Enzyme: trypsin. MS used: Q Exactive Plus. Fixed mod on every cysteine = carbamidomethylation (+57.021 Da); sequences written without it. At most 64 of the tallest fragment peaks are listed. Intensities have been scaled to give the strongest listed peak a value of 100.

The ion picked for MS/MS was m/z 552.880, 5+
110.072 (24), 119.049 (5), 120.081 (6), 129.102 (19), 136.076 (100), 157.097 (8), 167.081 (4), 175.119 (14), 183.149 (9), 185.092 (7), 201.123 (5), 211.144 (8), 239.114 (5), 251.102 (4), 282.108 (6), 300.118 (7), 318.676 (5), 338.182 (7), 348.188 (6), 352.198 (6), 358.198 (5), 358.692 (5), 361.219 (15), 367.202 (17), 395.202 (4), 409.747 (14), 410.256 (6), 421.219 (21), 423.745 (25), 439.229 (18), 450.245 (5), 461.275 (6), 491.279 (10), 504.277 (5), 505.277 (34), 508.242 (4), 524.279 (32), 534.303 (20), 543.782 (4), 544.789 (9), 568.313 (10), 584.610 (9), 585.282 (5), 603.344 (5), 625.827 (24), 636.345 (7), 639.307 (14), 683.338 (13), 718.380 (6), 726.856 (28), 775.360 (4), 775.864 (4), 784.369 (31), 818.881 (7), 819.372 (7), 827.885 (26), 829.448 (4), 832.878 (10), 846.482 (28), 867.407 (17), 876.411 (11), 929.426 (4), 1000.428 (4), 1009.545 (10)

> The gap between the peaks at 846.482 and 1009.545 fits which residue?
The gap comes to 163.063. The residue that fits is tyrosine (Y), residue mass 163.063.

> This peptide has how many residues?
It has 24 residues.

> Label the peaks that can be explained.
y1 +R: 175.12
y3 +SV: 361.22
y4 +Y: 524.28
y5 +D: 639.31
y9++: 568.31
y10++ +D: 625.83
y11++ +D: 683.34
y12++ +S: 726.86
y13++ +D: 784.37
y14++ +S: 827.89
y15++ +P: 876.41
y15+++: 584.61
b3++ +KPS: 157.10
b4 +H: 450.25
b6 +VS: 636.35
b6++: 318.68
b7++ +P: 367.20
b8 +L: 846.48
b8++: 423.75
b9 +Y: 1009.55
b9++: 505.28
y13-H2O++: 775.36
y14-H2O++: 818.88
y14-NH3++: 819.37
y15-H2O++: 867.41
b7-H2O++: 358.20
b7-NH3++: 358.69
b8-NH3: 829.45
int. PS-H2O: 167.08
int. PL-CO: 183.15
int. PS: 185.09
int. PL: 211.14
int. YS: 251.10
int. PSD-H2O: 282.11
int. PSD: 300.12
int. PSHV: 421.22
imm(H): 110.07
imm(Y): 136.08
y13-H2O++ 13C: 775.86

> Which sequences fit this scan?
KPSHVSPLYPSDSDDRLNIDYSVR 99%